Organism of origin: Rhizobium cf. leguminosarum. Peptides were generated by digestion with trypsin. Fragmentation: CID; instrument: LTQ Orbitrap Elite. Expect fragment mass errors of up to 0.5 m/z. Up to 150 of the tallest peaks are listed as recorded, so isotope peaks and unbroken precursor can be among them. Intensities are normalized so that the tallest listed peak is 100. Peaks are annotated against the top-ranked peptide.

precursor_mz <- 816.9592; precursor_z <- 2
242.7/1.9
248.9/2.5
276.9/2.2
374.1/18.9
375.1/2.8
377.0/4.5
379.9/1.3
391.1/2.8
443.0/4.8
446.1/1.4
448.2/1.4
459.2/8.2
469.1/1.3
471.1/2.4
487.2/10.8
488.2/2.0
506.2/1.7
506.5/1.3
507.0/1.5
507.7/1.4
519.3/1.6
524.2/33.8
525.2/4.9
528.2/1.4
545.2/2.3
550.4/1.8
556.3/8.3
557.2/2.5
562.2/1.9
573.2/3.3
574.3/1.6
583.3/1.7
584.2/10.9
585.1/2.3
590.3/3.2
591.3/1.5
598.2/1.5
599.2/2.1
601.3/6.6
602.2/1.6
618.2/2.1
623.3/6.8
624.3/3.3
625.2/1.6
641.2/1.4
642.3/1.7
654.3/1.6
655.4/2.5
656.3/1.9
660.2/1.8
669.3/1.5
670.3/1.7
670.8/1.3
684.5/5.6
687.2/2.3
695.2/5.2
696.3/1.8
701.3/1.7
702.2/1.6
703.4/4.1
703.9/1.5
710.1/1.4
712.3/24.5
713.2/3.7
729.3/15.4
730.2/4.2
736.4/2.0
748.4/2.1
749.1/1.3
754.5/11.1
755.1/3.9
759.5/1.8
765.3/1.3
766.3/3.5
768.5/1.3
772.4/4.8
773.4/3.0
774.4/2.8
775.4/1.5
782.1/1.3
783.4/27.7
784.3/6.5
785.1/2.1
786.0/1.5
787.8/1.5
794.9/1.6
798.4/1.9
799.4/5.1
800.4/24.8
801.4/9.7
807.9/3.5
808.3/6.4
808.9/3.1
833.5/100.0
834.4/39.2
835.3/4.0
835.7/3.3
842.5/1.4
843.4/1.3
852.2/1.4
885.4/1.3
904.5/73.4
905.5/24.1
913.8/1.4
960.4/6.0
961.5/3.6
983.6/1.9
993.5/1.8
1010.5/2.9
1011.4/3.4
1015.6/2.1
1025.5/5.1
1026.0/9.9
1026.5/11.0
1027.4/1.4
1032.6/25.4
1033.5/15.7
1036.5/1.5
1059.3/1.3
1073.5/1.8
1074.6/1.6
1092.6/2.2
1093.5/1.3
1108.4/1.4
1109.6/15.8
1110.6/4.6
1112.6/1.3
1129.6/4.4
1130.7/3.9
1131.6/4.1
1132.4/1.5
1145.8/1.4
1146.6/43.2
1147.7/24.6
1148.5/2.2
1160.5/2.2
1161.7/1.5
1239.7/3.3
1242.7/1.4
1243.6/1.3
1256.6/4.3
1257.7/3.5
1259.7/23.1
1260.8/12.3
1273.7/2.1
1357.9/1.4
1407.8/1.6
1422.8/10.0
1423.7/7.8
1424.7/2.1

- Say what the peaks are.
  377.0,y3
524.2,y4
623.3,y5
736.4,y6
833.5,y7
904.5,y8
1032.6,y9
1146.6,y10
1259.7,y11
1422.8,y12
374.1,b3
487.2,b4
601.3,b5
729.3,b6
800.4,b7
1010.5,b9
1109.6,b10
1015.6,y9-NH3
1129.6,y10-NH3
584.2,b5-NH3
712.3,b6-NH3
783.4,b7-NH3
1092.6,b10-NH3
1239.7,b11-NH3
459.2,a4
573.2,a5
772.4,a7
807.9,precursor-H2O(2+)
375.1,b3+i
488.2,b4+i
525.2,y4+i
585.1,b5-NH3+i
602.2,b5+i
624.3,y5+i
713.2,b6-NH3+i
730.2,b6+i
784.3,b7-NH3+i
801.4,b7+i
834.4,y7+i
905.5,y8+i
1033.5,y9+i
1093.5,b10-NH3+i
1110.6,b10+i
1130.7,y10-NH3+i
1147.7,y10+i
1260.8,y11+i
1423.7,y12+i

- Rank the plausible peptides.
  PLYLNQAPLVFTTR
How sure: 99%

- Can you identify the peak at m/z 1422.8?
  m/z 1422.8 = y12; the last 12 residues (YLNQAPLVFTTR), charge 1+.

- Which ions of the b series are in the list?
  b3, b4, b5, b6, b7, b9 and b10.

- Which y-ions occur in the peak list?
  y3, y4, y5, y6, y7, y8, y9, y10, y11 and y12.

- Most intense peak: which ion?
  Ion y7 is the peak at m/z 833.5: the last 7 residues (PLVFTTR), charge 1+.